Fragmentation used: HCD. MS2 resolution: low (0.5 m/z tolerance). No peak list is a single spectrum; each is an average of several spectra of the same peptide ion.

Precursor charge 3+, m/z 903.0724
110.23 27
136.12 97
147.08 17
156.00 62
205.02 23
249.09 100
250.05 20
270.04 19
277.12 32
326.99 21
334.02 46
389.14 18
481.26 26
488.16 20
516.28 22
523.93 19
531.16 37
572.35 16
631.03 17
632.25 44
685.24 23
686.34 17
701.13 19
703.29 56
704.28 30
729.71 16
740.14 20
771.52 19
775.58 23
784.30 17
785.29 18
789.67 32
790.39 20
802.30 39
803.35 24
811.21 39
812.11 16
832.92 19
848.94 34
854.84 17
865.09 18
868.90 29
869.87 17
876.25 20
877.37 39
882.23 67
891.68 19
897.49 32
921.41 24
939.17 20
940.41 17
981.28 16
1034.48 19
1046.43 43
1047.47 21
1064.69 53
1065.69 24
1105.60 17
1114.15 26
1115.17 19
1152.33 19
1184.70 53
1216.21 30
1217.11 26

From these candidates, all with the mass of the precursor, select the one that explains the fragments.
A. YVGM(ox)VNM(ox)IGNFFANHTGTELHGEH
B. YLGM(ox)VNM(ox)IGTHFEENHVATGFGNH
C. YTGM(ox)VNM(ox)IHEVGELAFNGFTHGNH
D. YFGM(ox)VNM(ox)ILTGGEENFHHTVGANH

B, that is, YLGM(ox)VNM(ox)IGTHFEENHVATGFGNH. For the b and y ions, the match counts are 3 for A, 17 for B, 5 for C and 6 for D.

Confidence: very high, 99%
Annotation: 249.09 [a2] | 136.12 [immonium Y] | 156.00 [y1] | 703.29 [y7] | 1064.69 [y19 2+] | 334.02 [b3] | 632.25 [y6] | 802.30 [y8] | 877.37 [y16 2+] | 811.21 [y22 3+] | 531.16 [y5] | 848.94 [y15 2+] | 277.12 [b2] | 704.28 [y7 isotope] | 1216.21 [y22 2+] | 1114.15 [y20 2+] | 481.26 [b4] | 921.41 [y9-H2O] | 803.35 [y8 isotope] | 685.24 [y7-H2O] | 326.99 [y3] | 270.04 [y2] | 785.29 [y8-NH3] | 784.30 [y8-H2O] | 729.71 [y13 2+]